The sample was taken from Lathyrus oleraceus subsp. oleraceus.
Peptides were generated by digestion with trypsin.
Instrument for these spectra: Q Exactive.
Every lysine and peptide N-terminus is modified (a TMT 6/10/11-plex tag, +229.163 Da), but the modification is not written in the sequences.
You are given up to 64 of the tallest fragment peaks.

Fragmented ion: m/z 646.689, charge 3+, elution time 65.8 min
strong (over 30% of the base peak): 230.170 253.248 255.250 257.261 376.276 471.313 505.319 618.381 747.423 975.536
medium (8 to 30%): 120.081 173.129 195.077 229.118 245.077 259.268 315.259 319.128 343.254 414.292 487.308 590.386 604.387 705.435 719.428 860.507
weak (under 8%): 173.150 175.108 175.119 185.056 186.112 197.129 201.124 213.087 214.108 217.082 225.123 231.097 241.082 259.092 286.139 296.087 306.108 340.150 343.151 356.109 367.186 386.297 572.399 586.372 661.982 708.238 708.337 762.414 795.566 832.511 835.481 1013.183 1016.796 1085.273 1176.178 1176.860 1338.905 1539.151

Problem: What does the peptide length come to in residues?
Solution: 13 residues in total.

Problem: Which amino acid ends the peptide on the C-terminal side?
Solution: Lysine, i.e. K.

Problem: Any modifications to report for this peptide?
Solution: No, there is none to report.

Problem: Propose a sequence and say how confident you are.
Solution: IAGFELDEETVEK (prob. 99%)

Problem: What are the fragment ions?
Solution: [(747.423, "b5"), (505.319, "y2"), (376.276, "y1"), (618.381, "b4"), (230.170, "tag ion"), (471.313, "b3"), (975.536, "b7"), (343.254, "b1"), (120.081, "F immonium"), (705.435, "y4"), (604.387, "y3"), (719.428, "a5"), (590.386, "a4"), (245.077, "int(DE)"), (860.507, "b6"), (487.308, "y2-H2O"), (414.292, "b2"), (315.259, "a1"), (229.118, "int(LD)"), (173.129, "int(TV-CO)"), (213.087, "int(ET-H2O)"), (241.082, "int(EE-H2O)"), (217.082, "int(DE-CO)"), (201.124, "int(TV)"), (832.511, "a6"), (259.092, "int(EE)"), (231.097, "int(ET)"), (586.372, "y3-H2O"), (386.297, "a2")]

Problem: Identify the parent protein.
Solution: Protein ROOT HAIR DEFECTIVE 3 homolog (KIW84_014648, A0A9D5GZD3, Pisum sativum), residues 507 to 519.

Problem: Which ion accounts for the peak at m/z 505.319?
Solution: m/z 505.319 is due to y2, that is, the last 2 residues (EK), charge 1+.